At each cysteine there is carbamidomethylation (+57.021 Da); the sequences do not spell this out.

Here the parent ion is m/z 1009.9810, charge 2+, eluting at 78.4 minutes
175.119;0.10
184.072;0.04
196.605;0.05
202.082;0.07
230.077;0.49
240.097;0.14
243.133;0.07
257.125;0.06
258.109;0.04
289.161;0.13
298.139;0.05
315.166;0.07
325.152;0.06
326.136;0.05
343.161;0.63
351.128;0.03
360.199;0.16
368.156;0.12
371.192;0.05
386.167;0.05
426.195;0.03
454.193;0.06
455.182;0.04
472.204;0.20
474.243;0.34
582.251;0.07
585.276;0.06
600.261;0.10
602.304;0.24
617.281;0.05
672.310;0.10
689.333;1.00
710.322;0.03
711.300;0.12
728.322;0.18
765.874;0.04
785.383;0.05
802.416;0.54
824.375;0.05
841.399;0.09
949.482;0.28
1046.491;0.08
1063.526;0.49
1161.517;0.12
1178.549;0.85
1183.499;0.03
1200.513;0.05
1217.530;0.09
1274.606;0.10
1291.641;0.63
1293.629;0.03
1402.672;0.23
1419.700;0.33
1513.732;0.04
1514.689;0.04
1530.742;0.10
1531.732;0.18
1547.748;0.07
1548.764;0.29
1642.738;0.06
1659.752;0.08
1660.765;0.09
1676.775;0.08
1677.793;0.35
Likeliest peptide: NDIEQQLDNFLSQNANR
Conf.: 99%
Molecular formula: C83H131N27O32; Calculated monoisotopic mass: 2017.9453 Da; Precursor mass error: +1.0 ppm; Backbone bonds with an ion: 15 of 16; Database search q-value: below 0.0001; Measured neutral mass: 2017.947 Da; Order not shown by the fragments: N1-D2
Annotation:
175.119 → y1
289.161 → y2
360.199 → y3
474.243 → y4
602.304 → y5
689.333 → y6
802.416 → y7
949.482 → y8
1063.526 → y9
1178.549 → y10
1291.641 → y11
1419.700 → y12
1547.748 → y13
1676.775 → y14
230.077 → b2
343.161 → b3
472.204 → b4
600.261 → b5
728.322 → b6
841.399 → b7
1217.530 → b10
1659.752 → b14
585.276 → y5-NH3
672.310 → y6-NH3
785.383 → y7-NH3
1046.491 → y9-NH3
1161.517 → y10-NH3
1274.606 → y11-NH3
1402.672 → y12-NH3
1530.742 → y13-NH3
765.874 → y13-NH3 2+
325.152 → b3-H2O
326.136 → b3-NH3
454.193 → b4-H2O
455.182 → b4-NH3
582.251 → b5-H2O
711.300 → b6-NH3
824.375 → b7-NH3
1200.513 → b10-NH3
1642.738 → b14-NH3
202.082 → a2
315.166 → a3
240.097 → internal EQ-H2O
243.133 → internal IE
257.125 → internal QQ
258.109 → internal EQ
368.156 → internal EQQ-H2O
371.192 → internal IEQ
386.167 → internal EQQ
1531.732 → y13-NH3 iso1
1660.765 → b14 iso1

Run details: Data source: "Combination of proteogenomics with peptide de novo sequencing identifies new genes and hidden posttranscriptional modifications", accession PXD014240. The sample was sourced from Sordaria macrospora. Recorded for this sample: strain: R19027 (wild type); genotype: wild type; genome: PRJNA391581; material: mycelium; time: 7 days; medium: BMM liquid medium; method: trypsin digestion, pH 8. The digestion used trypsin.